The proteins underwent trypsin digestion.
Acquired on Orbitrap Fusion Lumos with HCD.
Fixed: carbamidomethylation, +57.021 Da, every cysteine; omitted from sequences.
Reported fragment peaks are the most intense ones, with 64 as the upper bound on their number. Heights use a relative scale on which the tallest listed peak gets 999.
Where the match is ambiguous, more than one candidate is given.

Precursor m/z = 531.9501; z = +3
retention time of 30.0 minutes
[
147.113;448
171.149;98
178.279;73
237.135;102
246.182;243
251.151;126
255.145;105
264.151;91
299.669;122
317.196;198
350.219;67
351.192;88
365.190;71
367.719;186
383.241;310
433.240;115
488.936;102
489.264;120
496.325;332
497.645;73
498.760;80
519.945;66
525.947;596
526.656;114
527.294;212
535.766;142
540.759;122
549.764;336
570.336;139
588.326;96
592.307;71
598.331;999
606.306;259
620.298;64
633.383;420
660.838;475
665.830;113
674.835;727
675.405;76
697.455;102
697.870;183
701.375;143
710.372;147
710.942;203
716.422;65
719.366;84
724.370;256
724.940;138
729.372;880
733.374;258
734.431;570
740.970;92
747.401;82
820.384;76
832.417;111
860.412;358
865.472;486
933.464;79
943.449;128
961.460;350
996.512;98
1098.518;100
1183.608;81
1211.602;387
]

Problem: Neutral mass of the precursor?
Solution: In daltons, 1592.828, from (m/z − 1.00728) × 3.

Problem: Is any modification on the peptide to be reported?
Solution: No, none.

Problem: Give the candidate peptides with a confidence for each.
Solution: {"ERLQAMMTHLHVK": 0.95}

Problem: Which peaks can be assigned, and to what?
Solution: 598.331 b5 | 729.372 b6 | 674.835 b11²⁺ | 525.947 prec-H2O³⁺ | 734.431 y6 | 865.472 y7 | 147.113 y1 | 633.383 y5 | 1211.602 b10 | 860.412 b7 | 961.460 b8 | 549.764 b9²⁺ | 496.325 y4 | 383.241 y3 | 606.306 b10²⁺ | 724.370 b12²⁺ | 246.182 y2 | 527.294 b4 | 317.196 y5²⁺ | 367.719 y6²⁺ | 701.375 a6 | 570.336 a5 | 943.449 b8-H2O | 251.151 int HL | 299.669 b5²⁺ | 540.759 b9-H2O²⁺ | 433.240 y7²⁺ | 665.830 b11-H2O²⁺ | 832.417 a7 | 255.145 b4-H2O²⁺ | 237.135 int HV | 488.936 y12³⁺ | 1098.518 b9 | 996.512 y8 | 264.151 b4²⁺ | 1183.608 a10 | 498.760 y8²⁺ | 933.464 a8 | 365.190 b6²⁺ | 350.219 int LHV | 716.422 y6-H2O